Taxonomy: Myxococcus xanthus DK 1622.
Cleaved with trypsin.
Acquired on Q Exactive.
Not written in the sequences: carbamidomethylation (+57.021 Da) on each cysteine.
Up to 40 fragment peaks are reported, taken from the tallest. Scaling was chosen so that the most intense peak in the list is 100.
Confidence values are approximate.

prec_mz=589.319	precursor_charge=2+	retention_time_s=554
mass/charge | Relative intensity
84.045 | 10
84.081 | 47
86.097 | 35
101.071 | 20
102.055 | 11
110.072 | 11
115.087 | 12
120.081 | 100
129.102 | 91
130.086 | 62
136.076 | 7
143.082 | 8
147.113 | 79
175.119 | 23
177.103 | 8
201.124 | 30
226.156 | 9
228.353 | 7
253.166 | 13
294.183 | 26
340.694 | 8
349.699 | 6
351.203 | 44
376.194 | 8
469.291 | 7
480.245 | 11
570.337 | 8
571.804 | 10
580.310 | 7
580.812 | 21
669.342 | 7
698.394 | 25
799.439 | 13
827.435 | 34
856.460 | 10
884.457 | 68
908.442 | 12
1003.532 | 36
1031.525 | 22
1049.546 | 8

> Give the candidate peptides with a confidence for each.
1) LRGAATQEGFK 0.99

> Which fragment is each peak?
120.081 immonium F
129.102 y1-H2O
147.113 y1
884.457 b9
130.086 y1-NH3
84.081 immonium K-NH3
351.203 y3
1003.532 a10
86.097 immonium L/I
827.435 b8
294.183 y2
698.394 b7
1031.525 b10
101.071 immonium Q
253.166 b2-NH3
799.439 a8
908.442 y9
115.087 AA-CO internal
102.055 immonium E
480.245 y4
84.045 immonium E-H2O
856.460 a9
340.694 b7-H2O^2
570.337 b6
143.082 AA internal
469.291 b5
580.310 prec-H2O^2
349.699 b7^2